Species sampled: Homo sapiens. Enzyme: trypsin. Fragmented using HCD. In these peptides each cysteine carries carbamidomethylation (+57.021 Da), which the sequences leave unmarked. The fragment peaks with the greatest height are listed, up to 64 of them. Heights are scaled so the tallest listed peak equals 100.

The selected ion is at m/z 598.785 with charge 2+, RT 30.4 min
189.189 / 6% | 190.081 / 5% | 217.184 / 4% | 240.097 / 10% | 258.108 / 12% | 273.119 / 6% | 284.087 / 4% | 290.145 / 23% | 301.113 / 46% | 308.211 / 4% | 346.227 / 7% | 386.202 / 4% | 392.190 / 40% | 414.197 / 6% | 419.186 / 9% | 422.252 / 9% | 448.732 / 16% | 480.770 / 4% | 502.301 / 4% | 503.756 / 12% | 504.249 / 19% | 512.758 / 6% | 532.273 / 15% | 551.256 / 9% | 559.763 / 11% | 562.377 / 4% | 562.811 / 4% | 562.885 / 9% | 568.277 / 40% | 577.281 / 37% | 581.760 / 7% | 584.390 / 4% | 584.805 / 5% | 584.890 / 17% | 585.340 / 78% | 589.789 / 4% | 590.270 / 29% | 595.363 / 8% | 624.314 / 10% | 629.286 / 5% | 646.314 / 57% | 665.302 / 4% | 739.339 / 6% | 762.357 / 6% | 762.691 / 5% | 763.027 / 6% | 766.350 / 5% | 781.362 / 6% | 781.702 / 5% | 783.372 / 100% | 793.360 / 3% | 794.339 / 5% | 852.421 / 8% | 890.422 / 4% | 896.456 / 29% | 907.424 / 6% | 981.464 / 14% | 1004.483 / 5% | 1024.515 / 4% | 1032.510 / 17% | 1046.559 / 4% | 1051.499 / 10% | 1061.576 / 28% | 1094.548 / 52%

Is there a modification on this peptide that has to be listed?
Yes, modified as follows: carbamylation on the N-terminus.

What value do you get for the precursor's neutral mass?
From (m/z − 1.00728) × 2 we get 1195.555 Da.

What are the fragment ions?
290.145,y2
419.186,y3
532.273,y4
646.314,y5
783.372,y6
392.190,y6^2+
896.456,y7
448.732,y7^2+
1024.515,y8
512.758,y8^2+
301.113,b2
414.197,b3
551.256,b4
665.302,b5
907.424,b7
629.286,y5-NH3
766.350,y6-NH3
503.756,y8-H2O^2+
504.249,y8-NH3^2+
284.087,b2-NH3
273.119,a2
386.202,a3
590.270,p-NH3^2+

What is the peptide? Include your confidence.
(carb)-EQIHNLEDR, 0.99

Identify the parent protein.
Golgin subfamily A member 4 (GOLGA4, Q13439), residues 2131 to 2139.

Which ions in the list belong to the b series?
b2, b3, b4, b5 and b7.

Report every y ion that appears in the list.
y2, y3, y4, y5, y6, y7 and y8.

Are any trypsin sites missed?
No.